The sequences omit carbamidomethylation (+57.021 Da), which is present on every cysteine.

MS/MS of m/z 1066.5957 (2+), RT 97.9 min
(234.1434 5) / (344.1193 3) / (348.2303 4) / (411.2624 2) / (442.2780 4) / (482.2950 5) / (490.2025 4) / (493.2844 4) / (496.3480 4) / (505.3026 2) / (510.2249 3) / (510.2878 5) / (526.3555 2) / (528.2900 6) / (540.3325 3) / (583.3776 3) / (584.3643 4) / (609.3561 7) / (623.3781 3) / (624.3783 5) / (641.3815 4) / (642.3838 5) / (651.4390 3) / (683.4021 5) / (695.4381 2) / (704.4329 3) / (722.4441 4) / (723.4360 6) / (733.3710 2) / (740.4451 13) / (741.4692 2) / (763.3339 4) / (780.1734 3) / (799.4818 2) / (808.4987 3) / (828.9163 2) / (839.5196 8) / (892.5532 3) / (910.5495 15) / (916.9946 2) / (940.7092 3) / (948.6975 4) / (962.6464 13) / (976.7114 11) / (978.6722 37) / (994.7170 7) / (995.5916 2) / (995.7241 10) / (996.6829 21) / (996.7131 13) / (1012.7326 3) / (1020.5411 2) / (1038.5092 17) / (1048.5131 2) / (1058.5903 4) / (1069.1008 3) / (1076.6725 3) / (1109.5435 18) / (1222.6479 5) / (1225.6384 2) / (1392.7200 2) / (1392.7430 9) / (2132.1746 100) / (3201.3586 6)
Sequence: LSVLDLVVALAPHADEAAISK (confidence 90%)
Modified residues: none
Elemental formula: C96H162N24O30
Calculated mass: 2131.1889 Da
Intensity explained: 47%
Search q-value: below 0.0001
Protein match: Ribosomal RNA processing 12 homolog (RRP12, A0A3Q1M070)
Residues: 798-818
Residues the ladder does not order: L1-V3, L4-D5, P12-A14, D15-I19, S20-K21
Peak identities: y2 234.1434 | b5-18 510.2878 | b5 528.2900 | b6-18 623.3781 | b6 641.3815 | b7-18 722.4441 | y7 733.3710 | b7 740.4451 | b8 839.5196 | b9-18 892.5532 | b9 910.5495 | y18^2 916.9946 | y10 1038.5092 | b11-18 1076.6725 | y11 1109.5435 | y12 1222.6479 | y14 1392.7430 | prec 2132.1746

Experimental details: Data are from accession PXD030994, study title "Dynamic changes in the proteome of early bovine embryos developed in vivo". The sample was obtained from Bos taurus. Sample conditions: strain: Holstein (donor dams); material: pooled embryos; setting: developed in vivo; time: blastocyst. enzyme=trypsin. Instrument | timsTOF Pro.